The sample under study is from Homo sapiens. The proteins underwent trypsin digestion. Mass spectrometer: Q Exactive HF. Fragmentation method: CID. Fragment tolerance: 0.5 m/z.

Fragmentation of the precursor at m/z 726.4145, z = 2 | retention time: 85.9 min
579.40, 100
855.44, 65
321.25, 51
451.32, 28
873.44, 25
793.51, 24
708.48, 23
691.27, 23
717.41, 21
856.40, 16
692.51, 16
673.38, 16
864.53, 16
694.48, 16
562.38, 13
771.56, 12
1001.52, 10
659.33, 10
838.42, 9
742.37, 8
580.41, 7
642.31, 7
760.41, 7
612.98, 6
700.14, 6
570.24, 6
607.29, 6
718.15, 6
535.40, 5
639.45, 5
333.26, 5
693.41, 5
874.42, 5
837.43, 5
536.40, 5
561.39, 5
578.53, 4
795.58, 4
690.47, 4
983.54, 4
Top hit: NIC[+57.0215]SLATIQK[+304.2071] (almost certain)
Chemical formula: C56[13C]7H111N15[15N]2O19S
Calculated mass: 1450.8138 Da
Error: +0.4 ppm
Backbone bonds with an ion: 6 of 9
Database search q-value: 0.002
Organism: Homo sapiens
Measured neutral mass: 1450.814 Da
Order taken from the database: N1-I2, C3-L5
Assigned peaks:
  579.40 y2
  855.44 b8-H2O
  451.32 y1
  873.44 b8
  793.51 y4
  717.41 prec-H2O++
  692.51 y3
  864.53 y5
  562.38 y2-NH3
  1001.52 b9
  659.33 b6
  742.37 b7-H2O
  580.41 y2 M+1
  642.31 b6-NH3
  760.41 b7
  612.98 y8++
  570.24 b5-H2O
  693.41 y3 M+1
  874.42 b8 M+1
  561.39 y2-H2O
  983.54 b9-H2O